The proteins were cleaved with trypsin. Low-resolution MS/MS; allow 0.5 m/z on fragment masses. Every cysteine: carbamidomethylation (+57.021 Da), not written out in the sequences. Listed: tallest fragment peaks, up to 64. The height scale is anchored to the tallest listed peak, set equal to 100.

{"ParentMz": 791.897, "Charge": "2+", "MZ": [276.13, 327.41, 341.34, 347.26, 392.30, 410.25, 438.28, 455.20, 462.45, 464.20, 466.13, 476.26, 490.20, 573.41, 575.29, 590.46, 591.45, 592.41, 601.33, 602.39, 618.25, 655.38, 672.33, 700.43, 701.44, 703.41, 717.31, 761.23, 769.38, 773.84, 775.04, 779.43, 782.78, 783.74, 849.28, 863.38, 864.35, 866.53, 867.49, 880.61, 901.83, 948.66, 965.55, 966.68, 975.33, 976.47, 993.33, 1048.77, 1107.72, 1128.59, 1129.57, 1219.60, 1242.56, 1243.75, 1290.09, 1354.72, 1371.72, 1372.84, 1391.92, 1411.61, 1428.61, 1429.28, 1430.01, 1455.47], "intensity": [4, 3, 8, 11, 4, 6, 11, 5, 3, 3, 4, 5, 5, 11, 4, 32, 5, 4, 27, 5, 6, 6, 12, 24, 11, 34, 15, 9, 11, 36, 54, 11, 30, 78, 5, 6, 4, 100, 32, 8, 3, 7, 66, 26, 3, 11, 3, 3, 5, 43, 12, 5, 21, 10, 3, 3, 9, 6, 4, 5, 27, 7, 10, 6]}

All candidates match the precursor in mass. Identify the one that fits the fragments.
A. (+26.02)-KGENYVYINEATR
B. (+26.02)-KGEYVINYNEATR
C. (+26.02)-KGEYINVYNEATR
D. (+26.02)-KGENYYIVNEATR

Candidate A, (+26.02)-KGENYVYINEATR. Matches (b and y ions) = 18 for A, 11 for B, 11 for C and 14 for D.

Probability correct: 90%
Identified fragments:
276.13  y2
347.26  y3
476.26  y4
590.46  y5
703.41  y6
866.53  y7
965.55  y8
1128.59  y9
1242.56  y10
1371.72  y11
1428.61  y12
341.34  b3
455.20  b4
618.25  b5
717.31  b6
880.61  b7
1107.72  b9
573.41  y5-NH3
1354.72  y11-NH3
1411.61  y12-NH3
438.28  b4-NH3
601.33  b5-NH3
700.43  b6-NH3
863.38  b7-NH3
976.47  b8-NH3
1219.60  b10-NH3
782.78  prec-H2O++
783.74  prec-NH3++
591.45  y5 13C
602.39  b5-NH3 13C
701.44  b6-NH3 13C
864.35  b7-NH3 13C
867.49  y7 13C
966.68  y8 13C
1129.57  y9 13C
1243.75  y10 13C
1372.84  y11 13C